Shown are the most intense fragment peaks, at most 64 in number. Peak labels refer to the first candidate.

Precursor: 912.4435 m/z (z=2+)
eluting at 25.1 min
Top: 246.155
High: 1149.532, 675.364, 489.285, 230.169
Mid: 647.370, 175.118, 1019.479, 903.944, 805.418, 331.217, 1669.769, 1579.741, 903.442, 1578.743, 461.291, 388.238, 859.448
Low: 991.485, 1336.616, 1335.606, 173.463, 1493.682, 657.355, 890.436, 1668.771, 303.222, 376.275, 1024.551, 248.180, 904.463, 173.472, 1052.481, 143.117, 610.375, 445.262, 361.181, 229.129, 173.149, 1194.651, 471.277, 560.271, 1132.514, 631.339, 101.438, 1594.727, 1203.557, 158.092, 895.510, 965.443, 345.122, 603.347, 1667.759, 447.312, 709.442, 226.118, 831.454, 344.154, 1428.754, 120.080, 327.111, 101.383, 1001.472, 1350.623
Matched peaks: 120.080 (imm(F)) | 158.092 (y(1)-17) | 175.118 (y(1)) | 229.129 (y(2)-17) | 230.169 (cleaved tag) | 246.155 (y(2)) | 303.222 (a(1)) | 327.111 (int(PSC(+57.02)-18)) | 331.217 (b(1)) | 344.154 (y(3)-17) | 345.122 (int(PSC(+57.02))) | 361.181 (y(3)) | 388.238 (b(2)) | 461.291 (a(3)) | 471.277 (b(3)-18) | 489.285 (b(3)) | 560.271 (int(PSFID)) | 647.370 (a(4)) | 657.355 (b(4)-18) | 675.364 (b(4)) | 805.418 (y(7)) | 831.454 (a(6)) | 859.448 (b(6)) | 903.442 (parent-18^2) | 903.944 (parent-18^2 iso1) | 965.443 (y(8)) | 991.485 (a(7)) | 1001.472 (b(7)-18) | 1019.479 (b(7)) | 1052.481 (y(9)) | 1132.514 (y(10)-17) | 1149.532 (y(10)) | 1203.557 (b(9)) | 1335.606 (y(11)) | 1336.616 (y(11) iso1) | 1350.623 (b(10)) | 1493.682 (y(13)) | 1578.743 (b(12)) | 1579.741 (b(12) iso1)
Leading candidate: (+229.16)-TGTWPSC(+57.02)PSFIDAR
Match confidence: probable, 90%
PTMs: a TMT 6/10/11-plex tag on the N-terminus and carbamidomethylation on C7
Precursor error: -8.3 ppm
Share of listed intensity explained: 80%
Cleavages seen: 12 of 13
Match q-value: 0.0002
Protein match: Phenol 2-monooxygenase-like protein (CTHT_0016100, G0S261)
Residues: 104-117

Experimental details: The biological source of the sample is Thermochaetoides thermophila. Experimental condition: strain: CGMCC 3.17990; material: mycelium; medium: CCM medium; time: 3 days growth; temperature: 30, 50 and 55 °C mixed in one TMT set; fraction: 14. Digestion was done with trypsin. For these measurements the instrument was Q Exactive Plus and fragmentation was done by HCD.